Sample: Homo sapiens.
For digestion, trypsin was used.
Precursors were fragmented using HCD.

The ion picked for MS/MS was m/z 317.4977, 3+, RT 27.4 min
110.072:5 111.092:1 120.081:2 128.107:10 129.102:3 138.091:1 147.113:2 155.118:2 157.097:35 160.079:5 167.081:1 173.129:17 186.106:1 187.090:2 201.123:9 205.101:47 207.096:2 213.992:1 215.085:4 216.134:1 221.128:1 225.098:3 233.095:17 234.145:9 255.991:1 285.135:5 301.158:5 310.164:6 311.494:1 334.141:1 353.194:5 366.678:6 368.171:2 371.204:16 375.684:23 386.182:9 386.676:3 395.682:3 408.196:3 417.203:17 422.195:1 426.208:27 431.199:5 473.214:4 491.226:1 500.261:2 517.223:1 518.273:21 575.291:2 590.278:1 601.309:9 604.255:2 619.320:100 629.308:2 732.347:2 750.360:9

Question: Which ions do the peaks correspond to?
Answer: 147.11 (y1 +K) | 234.15 (y2 +S) | 371.20 (y3 +H) | 186.11 (y3++) | 518.27 (y4 +F) | 619.32 (y5 +T) | 310.16 (y5++) | 750.36 (y6 +M) | 375.68 (y6++) | 426.21 (y7++ +T) | 201.12 (b2 +VT) | 129.10 (y1-H2O) | 216.13 (y2-H2O) | 353.19 (y3-H2O) | 500.26 (y4-H2O) | 601.31 (y5-H2O) | 301.16 (y5-H2O++) | 732.35 (y6-H2O) | 366.68 (y6-H2O++) | 417.20 (y7-H2O++) | 173.13 (a2) | 311.49 (parent-H2O+++) | 205.10 (internal-TM-CO) | 215.09 (internal-TM-H2O) | 225.10 (internal-HS) | 233.10 (internal-TM) | 285.14 (internal-FH) | 334.14 (internal-TMT) | 368.17 (internal-TFH-H2O) | 386.18 (internal-TFH) | 473.21 (internal-TFHS) | 517.22 (internal-MTFH) | 110.07 (imm H) | 120.08 (imm F)

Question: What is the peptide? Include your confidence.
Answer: {"VTMTFHSK": "99%"}

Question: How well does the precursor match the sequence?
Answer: The expected m/z is 317.4970, making the error +2.2 ppm.

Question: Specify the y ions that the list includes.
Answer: y1, y2, y3, y4, y5, y6 and y7.

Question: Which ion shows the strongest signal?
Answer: m/z 619.320: y5, the last 5 residues (TFHSK), charge 1+.

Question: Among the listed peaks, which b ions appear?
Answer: b2.